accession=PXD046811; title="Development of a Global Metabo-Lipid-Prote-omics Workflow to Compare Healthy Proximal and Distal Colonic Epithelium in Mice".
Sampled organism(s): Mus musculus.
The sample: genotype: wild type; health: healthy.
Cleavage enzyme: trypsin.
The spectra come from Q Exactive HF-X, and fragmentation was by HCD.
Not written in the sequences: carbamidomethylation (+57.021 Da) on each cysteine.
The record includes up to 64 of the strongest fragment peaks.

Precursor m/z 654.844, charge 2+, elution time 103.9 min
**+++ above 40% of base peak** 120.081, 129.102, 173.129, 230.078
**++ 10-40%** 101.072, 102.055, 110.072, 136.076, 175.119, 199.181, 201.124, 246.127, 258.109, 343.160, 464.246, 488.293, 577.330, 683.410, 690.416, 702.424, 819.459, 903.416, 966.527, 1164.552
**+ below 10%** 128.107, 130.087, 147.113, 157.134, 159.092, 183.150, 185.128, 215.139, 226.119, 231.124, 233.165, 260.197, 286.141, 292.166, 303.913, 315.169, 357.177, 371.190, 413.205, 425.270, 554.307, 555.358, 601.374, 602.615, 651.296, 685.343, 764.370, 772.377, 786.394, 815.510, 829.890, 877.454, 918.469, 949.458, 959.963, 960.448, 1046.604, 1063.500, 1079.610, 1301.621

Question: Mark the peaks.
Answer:
E immonium: 102.055
F immonium: 120.081
y1: 175.119
b2: 230.078
a3: 315.169
b3: 343.160
y4: 464.246
y5: 577.330
y6: 690.416
y7: 819.459
y8: 966.527
y9: 1079.610

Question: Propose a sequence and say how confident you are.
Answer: DNLFEIITTSR
Conf.: high
Other contenders: none in contention
Likely interfering peptide: KELLAQFSSGSLTLPMLK [z=3] - y1 147.113, y2 260.197, y4 488.293, y5 601.374, b6 683.410, y6 702.424, y7 815.510